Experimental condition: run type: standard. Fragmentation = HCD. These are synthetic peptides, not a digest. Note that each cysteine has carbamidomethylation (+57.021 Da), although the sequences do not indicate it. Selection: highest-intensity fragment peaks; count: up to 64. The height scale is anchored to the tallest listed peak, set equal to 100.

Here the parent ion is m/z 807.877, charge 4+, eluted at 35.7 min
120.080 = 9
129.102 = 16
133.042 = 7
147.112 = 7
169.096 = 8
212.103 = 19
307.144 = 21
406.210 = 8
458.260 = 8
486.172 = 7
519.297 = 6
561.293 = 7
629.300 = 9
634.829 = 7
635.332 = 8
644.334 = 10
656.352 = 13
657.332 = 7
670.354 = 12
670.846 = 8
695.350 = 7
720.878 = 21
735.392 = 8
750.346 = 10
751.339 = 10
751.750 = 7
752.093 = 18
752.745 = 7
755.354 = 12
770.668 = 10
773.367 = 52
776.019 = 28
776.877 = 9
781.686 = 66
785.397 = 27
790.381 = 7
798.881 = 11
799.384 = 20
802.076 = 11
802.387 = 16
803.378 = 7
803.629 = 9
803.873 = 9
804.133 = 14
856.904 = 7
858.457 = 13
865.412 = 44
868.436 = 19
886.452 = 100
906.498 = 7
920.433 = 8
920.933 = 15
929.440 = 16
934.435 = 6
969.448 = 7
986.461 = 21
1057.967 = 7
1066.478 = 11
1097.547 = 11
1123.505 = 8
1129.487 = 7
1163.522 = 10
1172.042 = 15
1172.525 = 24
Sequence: KTDIGEELPNCNQCETAFSQHLHLVCK (99%)
Mods: only the fixed ones
Cleavages seen: 20 of 26
Precursor neutral mass: 3227.479 Da
Peak assignments: 886.452 -> b8, 781.686 -> y19+++, 773.367 -> b7, 865.412 -> y14++, 785.397 -> y13++, 986.461 -> y16++, 720.878 -> y12++, 307.144 -> y2, 212.103 -> internal PN, 868.436 -> b8-H2O, 929.440 -> y15++, 129.102 -> y1-H2O, 1172.042 -> y19++, 920.933 -> y15-NH3++, 858.457 -> a8, 656.352 -> y5, 670.354 -> y11++, 755.354 -> b7-H2O, 1097.547 -> b10, 1066.478 -> y17++, 750.346 -> b13++, 644.334 -> b6, 1163.522 -> y19-NH3++, 803.629 -> parent-NH3++++, 629.300 -> b11++, 776.877 -> y13-NH3++, 120.080 -> imm F, 1123.505 -> y18++, 458.260 -> b4, 406.210 -> y3, 920.433 -> y15-H2O++, 635.332 -> y10++ 13C, 561.293 -> y9++, 133.042 -> imm C(cam), 634.829 -> y10++, 147.112 -> y1, 906.498 -> y7, 1057.967 -> y17-NH3++, 803.378 -> parent-H2O++++, 856.904 -> y14-NH3++, 519.297 -> y4